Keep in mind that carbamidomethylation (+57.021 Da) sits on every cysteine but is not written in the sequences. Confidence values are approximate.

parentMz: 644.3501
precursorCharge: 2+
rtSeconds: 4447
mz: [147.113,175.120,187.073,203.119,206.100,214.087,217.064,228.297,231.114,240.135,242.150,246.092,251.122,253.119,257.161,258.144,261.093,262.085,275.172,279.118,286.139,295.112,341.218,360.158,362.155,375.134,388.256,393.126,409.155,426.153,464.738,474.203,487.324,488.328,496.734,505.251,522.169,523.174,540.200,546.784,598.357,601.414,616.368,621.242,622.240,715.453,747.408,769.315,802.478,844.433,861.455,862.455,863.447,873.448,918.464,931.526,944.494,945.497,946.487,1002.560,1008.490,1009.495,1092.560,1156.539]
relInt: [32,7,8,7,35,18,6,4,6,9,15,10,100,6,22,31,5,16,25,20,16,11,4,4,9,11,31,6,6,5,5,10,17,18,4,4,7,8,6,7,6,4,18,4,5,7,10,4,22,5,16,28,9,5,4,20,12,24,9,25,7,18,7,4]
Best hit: ADVAESNLSLIR
Probability correct: 99%
Other possibilities: none close
PTMs: none
Calculated monoisotopic mass: 1286.6830 Da
Backbone bonds with an ion: 8 of 11
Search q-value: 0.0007
Measured neutral mass: 1286.686 Da
Matched peaks: 175.120 = y1 | 488.328 = y4 | 601.414 = y5 | 715.453 = y6 | 802.478 = y7 | 931.526 = y8 | 1002.560 = y9 | 187.073 = b2 | 286.139 = b3 | 258.144 = a3
Further peaks fit a co-eluting peptide: MFM(+15.99)NMEVLQK, 2+, precursor 643.80. Ions: 147.113 = y1 | 275.172 = y2 | 279.118 = b2 | 388.256 = y3 | 426.153 = b3 | 487.324 = y4 | 540.200 = b4 | 616.368 = y5 | 747.408 = y6 | 861.455 = y7 | 1008.490 = y8

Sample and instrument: The sample derives from Bombyx mori. Sample details: material: whole animal; time: pupa, day 3 post-pupation; stage: pupa. The enzyme used for digestion was trypsin. Note that the data were acquired on Orbitrap Exploris 480 with HCD fragmentation.